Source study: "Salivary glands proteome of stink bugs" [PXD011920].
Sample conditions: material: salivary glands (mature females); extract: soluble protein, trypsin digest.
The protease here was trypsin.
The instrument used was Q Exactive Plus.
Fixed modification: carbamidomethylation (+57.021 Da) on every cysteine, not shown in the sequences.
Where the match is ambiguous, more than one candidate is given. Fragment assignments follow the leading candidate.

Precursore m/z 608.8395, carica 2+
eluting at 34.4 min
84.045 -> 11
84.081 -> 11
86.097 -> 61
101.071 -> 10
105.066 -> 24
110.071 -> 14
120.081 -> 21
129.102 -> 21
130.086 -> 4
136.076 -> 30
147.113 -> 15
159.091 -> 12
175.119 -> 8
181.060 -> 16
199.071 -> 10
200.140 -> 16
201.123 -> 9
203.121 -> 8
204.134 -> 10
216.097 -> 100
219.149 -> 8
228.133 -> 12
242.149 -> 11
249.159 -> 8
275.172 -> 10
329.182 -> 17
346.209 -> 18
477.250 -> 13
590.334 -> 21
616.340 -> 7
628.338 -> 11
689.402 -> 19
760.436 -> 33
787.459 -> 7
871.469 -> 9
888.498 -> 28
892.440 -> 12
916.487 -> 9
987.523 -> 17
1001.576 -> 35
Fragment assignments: 147.113: y1 +K, 204.134: y2 +G, 275.172: y3 +A, 346.209: y4 +A, 477.250: y5 +M, 590.334: y6 +I, 689.402: y7 +V, 760.436: y8 +A, 888.498: y9 +Q, 1001.576: y10 +I, 216.097: b2 +SQ, 329.182: b3 +I, 871.469: b8, 129.102: y1-H2O, 130.086: y1-NH3, 199.071: b2-NH3, 242.149: QI internal, 84.045: immonium Q-NH3, 84.081: immonium K-NH3, 86.097: immonium L/I, 101.071: immonium Q
Possible sequences: {"SQIQAVIMAAGK": "99%"}
Molecular formula: C52H93N15O16S | Calculated mass: 1215.6645 Da | Precursor error: -0.1 ppm | Matched intensity: 65% | Bond coverage: 10 of 11 | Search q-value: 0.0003 | Precursor neutral mass: 1215.664 Da | Order not shown by the fragments: S1-Q2